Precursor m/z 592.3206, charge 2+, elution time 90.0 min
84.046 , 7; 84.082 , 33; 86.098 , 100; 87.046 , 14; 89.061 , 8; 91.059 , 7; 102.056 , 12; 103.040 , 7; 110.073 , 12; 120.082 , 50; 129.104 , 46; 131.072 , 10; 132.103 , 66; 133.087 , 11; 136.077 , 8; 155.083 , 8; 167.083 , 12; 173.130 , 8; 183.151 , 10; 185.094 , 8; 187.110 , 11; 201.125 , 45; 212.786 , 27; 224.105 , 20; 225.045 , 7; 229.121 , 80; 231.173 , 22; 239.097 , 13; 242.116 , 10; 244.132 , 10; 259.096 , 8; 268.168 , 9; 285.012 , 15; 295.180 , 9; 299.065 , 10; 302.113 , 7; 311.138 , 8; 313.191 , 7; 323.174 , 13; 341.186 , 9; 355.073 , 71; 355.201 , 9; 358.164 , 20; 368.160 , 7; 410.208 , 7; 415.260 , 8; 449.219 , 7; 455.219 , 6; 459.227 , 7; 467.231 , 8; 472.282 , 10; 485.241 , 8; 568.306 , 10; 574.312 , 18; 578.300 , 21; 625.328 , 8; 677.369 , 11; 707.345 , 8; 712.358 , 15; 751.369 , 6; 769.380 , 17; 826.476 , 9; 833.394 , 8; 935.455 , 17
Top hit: VEEPLGSGPSVL
ID confidence: 99%
Mods: none
Chemical formula: C52H86N12O19
Theoretical neutral mass: 1182.6132 Da
Error: +11.3 ppm
Bonds covered: 9 of 11
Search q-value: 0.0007
Protein's organism: Homo sapiens
Measured neutral mass: 1182.627 Da
Residues whose order the peaks leave open: V1-E2, P9-S10
Fragment ions: immonium E-H2O = 84.046, immonium L/I = 86.098, immonium E = 102.056, y1 = 132.103, int GP = 155.083, int PS-H2O = 167.083, int PS = 185.094, int SV = 187.110, a2 = 201.125, int SGP-H2O = 224.105, b2 = 229.121, y2 = 231.173, int SGP = 242.116, int EE = 259.096, int PLG = 268.168, int GPSV = 341.186, int PLGS = 355.201, b3 = 358.164, y4 = 415.260, b4 = 455.219, y5 = 472.282, b5 = 568.306, b6 = 625.328, b7 = 712.358, b8-H2O = 751.369, b8 = 769.380, y9 = 826.476, b10-H2O = 935.455

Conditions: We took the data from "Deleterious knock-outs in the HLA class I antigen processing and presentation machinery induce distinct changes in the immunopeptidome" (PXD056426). Taxonomy: Homo sapiens. Sample details: strain: HAP1; material: cultured cells; extract: HLA class I immunopeptides (W6/32 immunoprecipitation). No enzymatic digestion preceded the measurement of these peptides. Data were collected with HCD fragmentation on Q Exactive HF.